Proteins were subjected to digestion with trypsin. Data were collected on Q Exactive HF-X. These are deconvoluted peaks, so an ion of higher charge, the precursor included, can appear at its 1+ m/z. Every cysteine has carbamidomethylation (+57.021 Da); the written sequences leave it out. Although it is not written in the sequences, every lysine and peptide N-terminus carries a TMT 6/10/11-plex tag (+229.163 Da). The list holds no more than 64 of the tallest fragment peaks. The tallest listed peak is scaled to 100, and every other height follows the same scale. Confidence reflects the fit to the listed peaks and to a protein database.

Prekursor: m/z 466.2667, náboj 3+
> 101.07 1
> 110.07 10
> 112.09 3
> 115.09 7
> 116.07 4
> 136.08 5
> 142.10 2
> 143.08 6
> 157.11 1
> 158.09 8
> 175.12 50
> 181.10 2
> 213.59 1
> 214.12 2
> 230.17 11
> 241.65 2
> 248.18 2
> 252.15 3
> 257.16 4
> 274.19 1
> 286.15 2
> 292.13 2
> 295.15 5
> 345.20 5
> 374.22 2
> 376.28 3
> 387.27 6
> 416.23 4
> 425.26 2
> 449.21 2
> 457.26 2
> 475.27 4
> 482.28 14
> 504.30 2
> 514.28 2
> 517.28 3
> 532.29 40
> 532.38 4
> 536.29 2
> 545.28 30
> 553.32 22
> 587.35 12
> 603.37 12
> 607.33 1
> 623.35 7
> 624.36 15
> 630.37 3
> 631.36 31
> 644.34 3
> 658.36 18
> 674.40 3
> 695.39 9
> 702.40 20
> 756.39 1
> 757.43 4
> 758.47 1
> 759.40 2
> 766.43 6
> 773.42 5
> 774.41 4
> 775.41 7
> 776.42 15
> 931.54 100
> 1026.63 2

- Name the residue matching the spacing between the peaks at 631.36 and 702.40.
  The spacing comes out at 71.04. That corresponds to alanine (A), residue mass 71.04.

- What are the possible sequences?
  GSTGVAAAAGLHR
How sure: 0.99
Other candidates: nothing close

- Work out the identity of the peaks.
  110.07 [H immonium], 112.09 [R-NH3 immonium], 115.09 [int(AA-CO)], 143.08 [int(AA)], 157.11 [y1-H2O], 158.09 [y1-NH3], 175.12 [y1], 214.12 [int(AAA)], 230.17 [whole tag], 241.65 [y4^2], 295.15 [y2-NH3], 374.22 [b2], 425.26 [y3], 457.26 [b3-H2O], 475.27 [b3], 482.28 [y4], 504.30 [a4], 514.28 [b4-H2O], 532.29 [b4], 536.29 [y5-NH3], 553.32 [y5], 603.37 [a5], 607.33 [y6-NH3], 624.36 [y6], 631.36 [b5], 674.40 [a6], 695.39 [y7], 702.40 [b6], 766.43 [y8]

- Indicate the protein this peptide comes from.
  Alpha-N-acetylglucosaminidase (NAGLU, P54802), residues 79 to 91.

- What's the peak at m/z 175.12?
  m/z 175.12 is y1: the last residue (R), charge 1+.